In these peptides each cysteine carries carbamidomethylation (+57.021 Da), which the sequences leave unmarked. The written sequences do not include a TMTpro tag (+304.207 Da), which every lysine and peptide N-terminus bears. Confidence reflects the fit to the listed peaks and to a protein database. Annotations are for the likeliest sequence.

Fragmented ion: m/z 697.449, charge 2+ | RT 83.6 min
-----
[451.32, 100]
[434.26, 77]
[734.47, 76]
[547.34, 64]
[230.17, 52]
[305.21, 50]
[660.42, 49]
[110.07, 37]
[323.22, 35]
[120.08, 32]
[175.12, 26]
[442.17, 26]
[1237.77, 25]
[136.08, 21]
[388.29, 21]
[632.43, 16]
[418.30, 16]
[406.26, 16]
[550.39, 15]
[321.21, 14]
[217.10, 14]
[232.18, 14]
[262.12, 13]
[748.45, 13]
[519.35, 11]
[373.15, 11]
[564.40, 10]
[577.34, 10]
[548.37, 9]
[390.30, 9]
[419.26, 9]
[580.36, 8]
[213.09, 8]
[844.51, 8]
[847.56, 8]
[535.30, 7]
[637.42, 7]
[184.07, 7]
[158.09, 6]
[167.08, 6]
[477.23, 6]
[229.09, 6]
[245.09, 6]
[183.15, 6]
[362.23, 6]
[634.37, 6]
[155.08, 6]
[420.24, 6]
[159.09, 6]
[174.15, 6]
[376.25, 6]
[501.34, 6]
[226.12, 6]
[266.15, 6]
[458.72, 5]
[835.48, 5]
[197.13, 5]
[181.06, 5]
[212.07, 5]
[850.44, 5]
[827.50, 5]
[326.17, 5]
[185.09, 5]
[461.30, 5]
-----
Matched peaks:
| m/z | ion |
|---|---|
| 167.08 | internal-PS-H2O |
| 185.09 | internal-PS |
| 305.21 | cleaved tag |
| 406.26 | a1 |
| 434.26 | b1 |
| 451.32 | y1 |
| 519.35 | a2 |
| 547.34 | b2 |
| 550.39 | y2 |
| 632.43 | a3 |
| 637.42 | y3 |
| 660.42 | b3 |
| 734.47 | y4 |
| 844.51 | b5 |
| 847.56 | y5 |
Ranked matches:
1) ELLPSVK, very strong, 99%
Molecular formula: C52[13C]14H114N10[15N]4O17 | Monoisotopic mass: 1392.8837 Da | Intensity explained: 47% | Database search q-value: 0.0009 | From protein: Telomerase-binding protein EST1A (Smg6, P61406) | Organism: Mus musculus | Measured neutral mass: 1392.883 Da | Residues whose order the peaks leave open: none

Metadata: organism=Mus musculus. The sample: material: chondrocytes; extract: total protein (unenriched); fraction: 12. Enzyme used for proteolysis: trypsin. Acquisition was done on Orbitrap Fusion Lumos.